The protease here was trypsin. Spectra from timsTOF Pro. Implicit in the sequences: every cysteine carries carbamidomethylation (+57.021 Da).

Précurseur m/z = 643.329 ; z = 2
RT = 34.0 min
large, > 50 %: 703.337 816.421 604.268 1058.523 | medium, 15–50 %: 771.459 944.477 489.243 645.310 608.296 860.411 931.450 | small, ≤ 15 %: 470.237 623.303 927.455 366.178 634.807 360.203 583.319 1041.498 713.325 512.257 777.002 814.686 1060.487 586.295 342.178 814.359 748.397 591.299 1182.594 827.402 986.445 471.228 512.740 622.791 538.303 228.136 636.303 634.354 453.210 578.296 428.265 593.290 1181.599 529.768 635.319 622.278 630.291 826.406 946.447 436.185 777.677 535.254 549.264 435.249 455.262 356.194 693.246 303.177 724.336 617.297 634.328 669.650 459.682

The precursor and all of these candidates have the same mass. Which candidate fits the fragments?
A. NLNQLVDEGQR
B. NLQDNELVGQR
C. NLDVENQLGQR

Option: A; peptide: NLNQLVDEGQR.

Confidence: almost certain
Marked peaks:
  703.337 y6
  816.421 y7
  604.268 y5
  1058.523 y9
  944.477 y8
  489.243 y4
  470.237 b4
  927.455 y8-NH3
  634.807 precursor-NH3++
  360.203 y3
  583.319 b5
  1041.498 y9-NH3
  342.178 b3
  471.228 y4-H2O
  228.136 b2
  453.210 b4-NH3
  529.768 y9++
  455.262 NQLV internal
  356.194 LNQ internal
  303.177 y2
  634.328 precursor-H2O++